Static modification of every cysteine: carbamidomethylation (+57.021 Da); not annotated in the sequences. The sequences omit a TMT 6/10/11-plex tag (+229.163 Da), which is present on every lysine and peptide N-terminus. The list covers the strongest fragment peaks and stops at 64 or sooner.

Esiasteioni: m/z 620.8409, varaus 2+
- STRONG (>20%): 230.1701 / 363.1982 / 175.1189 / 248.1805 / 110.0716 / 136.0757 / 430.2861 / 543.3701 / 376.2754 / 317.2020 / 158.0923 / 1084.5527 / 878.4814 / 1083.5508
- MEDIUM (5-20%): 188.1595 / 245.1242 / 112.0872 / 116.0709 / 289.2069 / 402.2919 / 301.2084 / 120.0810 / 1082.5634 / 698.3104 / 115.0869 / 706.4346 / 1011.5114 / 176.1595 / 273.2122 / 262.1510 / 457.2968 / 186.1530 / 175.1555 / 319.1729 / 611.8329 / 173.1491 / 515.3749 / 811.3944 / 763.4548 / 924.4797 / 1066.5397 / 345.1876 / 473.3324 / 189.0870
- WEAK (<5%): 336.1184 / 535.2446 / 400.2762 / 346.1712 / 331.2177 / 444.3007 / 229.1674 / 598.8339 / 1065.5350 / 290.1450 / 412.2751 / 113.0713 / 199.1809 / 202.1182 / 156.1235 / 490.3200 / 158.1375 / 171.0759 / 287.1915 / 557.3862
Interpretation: TVIYGDTSR (prob. 0.99)
PTMs: only the fixed ones; Monoisotopic mass: 1239.6662 Da; Precursor mass error: +0.8 ppm; Share of listed intensity explained: 56%; Cleavages seen: 8 of 8; Protein match: Ig lamda chain variable region (A0A6B9SBN2); Position in protein: 49-57; Organism: Bos taurus
Interpreted peaks:
| m/z | ion |
|---|---|
| 112.0872 | R-NH3 immonium |
| 136.0757 | Y immonium |
| 158.0923 | y1-NH3 |
| 171.0759 | internal-TS-H2O |
| 175.1189 | y1 |
| 189.0870 | internal-TS |
| 230.1701 | tag ion |
| 245.1242 | y2-NH3 |
| 262.1510 | y2 |
| 331.2177 | b1 |
| 336.1184 | internal-YGD |
| 345.1876 | y3-H2O |
| 346.1712 | y3-NH3 |
| 363.1982 | y3 |
| 402.2919 | a2 |
| 412.2751 | b2-H2O |
| 430.2861 | b2 |
| 515.3749 | a3 |
| 535.2446 | y5 |
| 543.3701 | b3 |
| 611.8329 | prec-H2O^2 |
| 698.3104 | y6 |
| 706.4346 | b4 |
| 763.4548 | b5 |
| 811.3944 | y7 |
| 878.4814 | b6 |

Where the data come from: The sample material stems from Bos taurus. Naturally occurring bovine mastitis was studied by quantifying milk and serum proteome changes in healthy cows, cows with subclinical mastitis and cows with clinical mastitis. Samples from individual cows were TMT sixplex labelled together with a pooled internal standard and analysed by shotgun LC-MS/MS; these runs are the serum sets. Conditions of this sample: material: serum. Peptides were generated by digestion with trypsin. The instrument was Q Exactive.